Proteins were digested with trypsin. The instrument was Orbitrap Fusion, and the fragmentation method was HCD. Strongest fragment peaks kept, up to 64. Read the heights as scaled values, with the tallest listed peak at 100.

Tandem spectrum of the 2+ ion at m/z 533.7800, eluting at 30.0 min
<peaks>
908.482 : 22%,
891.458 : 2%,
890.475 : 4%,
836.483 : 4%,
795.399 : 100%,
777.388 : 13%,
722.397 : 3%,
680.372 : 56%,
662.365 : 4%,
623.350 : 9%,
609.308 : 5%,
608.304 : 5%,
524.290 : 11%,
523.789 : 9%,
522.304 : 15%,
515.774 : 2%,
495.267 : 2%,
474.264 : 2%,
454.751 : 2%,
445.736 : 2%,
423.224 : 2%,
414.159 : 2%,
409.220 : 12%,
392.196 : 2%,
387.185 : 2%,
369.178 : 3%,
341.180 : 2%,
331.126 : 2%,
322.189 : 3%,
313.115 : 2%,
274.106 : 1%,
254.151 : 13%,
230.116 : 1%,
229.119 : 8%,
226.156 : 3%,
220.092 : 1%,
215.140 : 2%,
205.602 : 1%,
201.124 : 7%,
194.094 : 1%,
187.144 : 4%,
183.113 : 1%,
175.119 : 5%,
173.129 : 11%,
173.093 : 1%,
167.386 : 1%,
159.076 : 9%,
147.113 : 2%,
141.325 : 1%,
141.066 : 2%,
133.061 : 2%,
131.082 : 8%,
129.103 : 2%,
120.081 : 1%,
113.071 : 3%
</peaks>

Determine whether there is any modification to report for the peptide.
None.

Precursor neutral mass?
1065.545 Da, where the mass equals 2 times (m/z − 1.00728).

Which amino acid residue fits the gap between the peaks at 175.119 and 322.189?
The interval measures 147.070 and matches phenylalanine (F), residue mass 147.068.

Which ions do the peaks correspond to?
  120.081 Imm-F
  131.082 a2
  141.066 b2-H2O
  159.076 b2
  173.129 LS-CO internal
  175.119 y1
  183.113 LS-H2O internal
  187.144 TI-CO internal
  201.124 LS internal
  215.140 TI internal
  229.119 ID internal
  254.151 b3-H2O
  322.189 y2
  369.178 b4-H2O
  387.185 b4
  392.196 y3-NH3
  409.220 y3
  445.736 y8-H2O^2
  522.304 y4
  623.350 y5
  662.365 y6-H2O
  680.372 y6
  777.388 y7-H2O
  795.399 y7
  890.475 y8-H2O
  891.458 y8-NH3
  908.482 y8

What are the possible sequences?
GTIDGTLSFR, 0.99

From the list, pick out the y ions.
y1, y2, y3, y4, y5, y6, y7 and y8.